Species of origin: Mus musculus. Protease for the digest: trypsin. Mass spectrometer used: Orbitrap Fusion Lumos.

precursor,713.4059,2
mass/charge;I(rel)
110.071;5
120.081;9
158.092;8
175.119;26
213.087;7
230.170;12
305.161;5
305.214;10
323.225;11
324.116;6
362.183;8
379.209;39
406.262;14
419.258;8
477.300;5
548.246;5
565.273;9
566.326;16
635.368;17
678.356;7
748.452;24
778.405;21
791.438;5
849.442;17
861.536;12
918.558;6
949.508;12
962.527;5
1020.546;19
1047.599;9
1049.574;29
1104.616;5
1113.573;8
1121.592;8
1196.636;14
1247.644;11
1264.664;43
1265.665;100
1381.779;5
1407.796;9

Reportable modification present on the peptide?
Yes, the peptide is modified: a TMTpro tag on the N-terminus.

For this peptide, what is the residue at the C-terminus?
R, that is, arginine.

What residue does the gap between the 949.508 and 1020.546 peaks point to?
They sit 71.038 apart, and that matches alanine (A) (residue mass 71.037).

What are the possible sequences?
1. (tmtpro)-TAGTLLGEGFR [confident]

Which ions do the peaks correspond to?
120.081	imm(F)
158.092	y1-NH3
175.119	y1
305.161	y2-NH3
305.214	intact tag
362.183	y3-NH3
379.209	y3
406.262	b1
477.300	b2
548.246	y5-NH3
565.273	y5
635.368	b4
678.356	y6
748.452	b5
791.438	y7
861.536	b6
918.558	b7
949.508	y9
1020.546	y10
1047.599	b8
1104.616	b9

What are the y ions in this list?
y1, y3, y5, y6, y7, y9 and y10.